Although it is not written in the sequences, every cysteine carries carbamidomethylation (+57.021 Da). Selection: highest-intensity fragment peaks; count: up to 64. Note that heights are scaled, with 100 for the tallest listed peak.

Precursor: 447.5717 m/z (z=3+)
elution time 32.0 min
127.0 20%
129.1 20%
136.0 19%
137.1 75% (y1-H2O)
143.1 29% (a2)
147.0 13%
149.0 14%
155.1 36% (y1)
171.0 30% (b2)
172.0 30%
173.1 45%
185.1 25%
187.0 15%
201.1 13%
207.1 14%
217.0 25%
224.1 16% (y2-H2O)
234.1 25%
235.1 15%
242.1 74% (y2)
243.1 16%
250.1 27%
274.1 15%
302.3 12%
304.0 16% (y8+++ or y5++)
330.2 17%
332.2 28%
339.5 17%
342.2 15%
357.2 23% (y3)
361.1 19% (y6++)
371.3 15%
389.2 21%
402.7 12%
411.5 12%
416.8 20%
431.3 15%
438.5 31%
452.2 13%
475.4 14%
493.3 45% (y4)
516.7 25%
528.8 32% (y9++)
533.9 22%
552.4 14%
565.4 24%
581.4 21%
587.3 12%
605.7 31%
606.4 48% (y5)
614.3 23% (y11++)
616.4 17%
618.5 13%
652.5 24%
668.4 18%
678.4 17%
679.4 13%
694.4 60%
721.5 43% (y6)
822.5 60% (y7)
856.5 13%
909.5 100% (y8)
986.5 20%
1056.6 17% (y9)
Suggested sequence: IGNFSTDIK[+8.0142]DSK[+8.0142], probability 0.99
Elemental formula: C45[13C]12H93N11[15N]4O21; Monoisotopic mass: 1339.6954 Da; Intensity explained: 42%; Bond coverage: 11 of 11; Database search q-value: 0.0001; Protein match: Plastin-2 (LCP1, P13796); Taxon: Homo sapiens; Measured neutral mass: 1339.693 Da

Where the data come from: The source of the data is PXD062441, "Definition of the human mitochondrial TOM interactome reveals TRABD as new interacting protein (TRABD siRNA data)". Biological source: Homo sapiens. For digestion, trypsin was used. Instrument: Orbitrap Ascend, HCD. MS2 resolution: low (0.5 m/z tolerance).